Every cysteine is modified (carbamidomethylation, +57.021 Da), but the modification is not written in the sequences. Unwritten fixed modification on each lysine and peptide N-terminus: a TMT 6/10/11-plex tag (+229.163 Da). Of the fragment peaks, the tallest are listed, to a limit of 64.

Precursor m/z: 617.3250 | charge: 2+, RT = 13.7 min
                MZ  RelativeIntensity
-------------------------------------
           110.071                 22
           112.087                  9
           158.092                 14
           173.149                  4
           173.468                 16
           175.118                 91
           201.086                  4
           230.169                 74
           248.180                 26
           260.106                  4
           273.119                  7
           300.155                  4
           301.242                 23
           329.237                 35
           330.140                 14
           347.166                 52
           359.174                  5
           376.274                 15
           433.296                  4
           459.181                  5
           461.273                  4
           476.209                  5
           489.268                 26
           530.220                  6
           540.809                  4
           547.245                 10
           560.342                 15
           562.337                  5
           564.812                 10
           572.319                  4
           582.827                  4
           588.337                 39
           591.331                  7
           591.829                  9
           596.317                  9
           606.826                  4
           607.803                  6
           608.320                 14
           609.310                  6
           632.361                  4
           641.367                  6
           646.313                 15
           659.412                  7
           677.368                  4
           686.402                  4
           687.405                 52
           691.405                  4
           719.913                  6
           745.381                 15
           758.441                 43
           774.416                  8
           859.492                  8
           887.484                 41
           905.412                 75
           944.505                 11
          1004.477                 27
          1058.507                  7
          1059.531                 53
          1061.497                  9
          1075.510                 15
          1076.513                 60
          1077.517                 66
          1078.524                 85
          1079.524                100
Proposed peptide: VCVVAEGDR
Confidence: 99%
Mods: only the fixed ones
Chemical formula: C48[13C]4H89N14[15N]O17S
Bond coverage: 8 of 8
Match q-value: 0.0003
From protein: Gamma-glutamyltransferase-like protein (CTHT_0061780, G0SFE7)
Location: 523-531
Protein's organism: Chaetomium thermophilum
Observed mass: 1232.635 Da
Order not shown by the fragments: none
Annotated peaks: 175.118 is y(1), 347.166 is y(3), 476.209 is y(4), 547.245 is y(5), 646.313 is y(6), 745.381 is y(7), 905.412 is y(8), 329.237 is b(1), 489.268 is b(2), 588.337 is b(3), 687.405 is b(4), 758.441 is b(5), 887.484 is b(6), 944.505 is b(7), 1059.531 is b(8), 158.092 is y(1)-NH3, 273.119 is y(2)-NH3, 330.140 is y(3)-NH3, 459.181 is y(4)-NH3, 530.220 is y(5)-NH3, 301.242 is a(1), 461.273 is a(2), 560.342 is a(3), 659.412 is a(4), 859.492 is a(6), 608.320 is p-H2O^2, 201.086 is AE internal, 260.106 is CV internal, 300.155 is VAE internal, 359.174 is CVV internal, 112.087 is Imm-R-NH3, 230.169 is whole tag

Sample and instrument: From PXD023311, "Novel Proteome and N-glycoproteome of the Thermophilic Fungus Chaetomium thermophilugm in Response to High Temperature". The sample derives from Thermochaetoides thermophila. The sample: strain: CGMCC 3.17990; material: mycelium; medium: CCM medium; time: 3 days growth; temperature: 30, 50 and 55 °C mixed in one TMT set; fraction: 8. Cleavage enzyme: trypsin. Precursors were fragmented using HCD; instrument: Q Exactive Plus.